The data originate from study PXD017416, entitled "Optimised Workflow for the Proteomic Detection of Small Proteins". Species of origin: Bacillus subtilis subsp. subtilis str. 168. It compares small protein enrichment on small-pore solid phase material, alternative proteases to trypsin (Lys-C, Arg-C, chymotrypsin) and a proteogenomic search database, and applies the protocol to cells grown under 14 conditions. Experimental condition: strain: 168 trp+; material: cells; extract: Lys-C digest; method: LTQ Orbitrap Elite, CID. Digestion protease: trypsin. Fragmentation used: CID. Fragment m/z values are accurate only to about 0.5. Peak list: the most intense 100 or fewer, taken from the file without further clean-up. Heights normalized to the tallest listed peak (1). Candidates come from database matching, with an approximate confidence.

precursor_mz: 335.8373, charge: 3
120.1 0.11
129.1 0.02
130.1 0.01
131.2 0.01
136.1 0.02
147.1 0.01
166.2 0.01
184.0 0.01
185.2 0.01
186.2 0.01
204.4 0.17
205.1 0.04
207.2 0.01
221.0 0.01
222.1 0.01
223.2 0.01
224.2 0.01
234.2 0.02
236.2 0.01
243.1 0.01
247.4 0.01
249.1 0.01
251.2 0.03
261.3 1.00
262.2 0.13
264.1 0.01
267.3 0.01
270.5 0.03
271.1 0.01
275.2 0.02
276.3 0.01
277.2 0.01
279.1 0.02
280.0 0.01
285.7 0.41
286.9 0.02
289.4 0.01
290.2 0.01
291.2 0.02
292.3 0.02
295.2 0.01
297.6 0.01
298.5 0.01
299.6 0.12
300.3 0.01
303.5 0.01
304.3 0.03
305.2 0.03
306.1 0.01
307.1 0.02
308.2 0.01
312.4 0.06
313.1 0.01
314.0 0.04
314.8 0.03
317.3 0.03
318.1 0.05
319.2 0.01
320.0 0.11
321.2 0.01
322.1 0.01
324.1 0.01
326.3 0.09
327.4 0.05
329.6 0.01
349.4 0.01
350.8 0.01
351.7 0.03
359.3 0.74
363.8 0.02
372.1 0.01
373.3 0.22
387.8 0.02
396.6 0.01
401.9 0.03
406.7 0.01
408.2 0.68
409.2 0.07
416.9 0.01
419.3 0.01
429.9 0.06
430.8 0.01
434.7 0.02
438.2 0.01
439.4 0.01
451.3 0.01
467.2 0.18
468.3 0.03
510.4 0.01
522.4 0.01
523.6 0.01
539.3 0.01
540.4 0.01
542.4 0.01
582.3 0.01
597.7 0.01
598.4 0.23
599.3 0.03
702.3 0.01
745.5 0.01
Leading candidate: FRYMFGGK (prob. 0.99)
Calculated monoisotopic mass: 1004.4902 Da | Backbone bonds with an ion: 6 of 7 | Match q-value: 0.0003 | Order taken from the database: G7-K8
Annotated peaks: 261.3: y3, 408.2: y4, 598.4: b4, 373.3: b5++, 467.2: b3, 204.4: y2 or y4++, 299.6: b4++, 120.1: immonium F, 409.2: y4 M+1, 429.9: y7++, 270.5: y5++, 599.3: b4 M+1, 304.3: b2, 401.9: b6++, 468.3: b3 M+1, 351.7: y6++, 136.1: immonium Y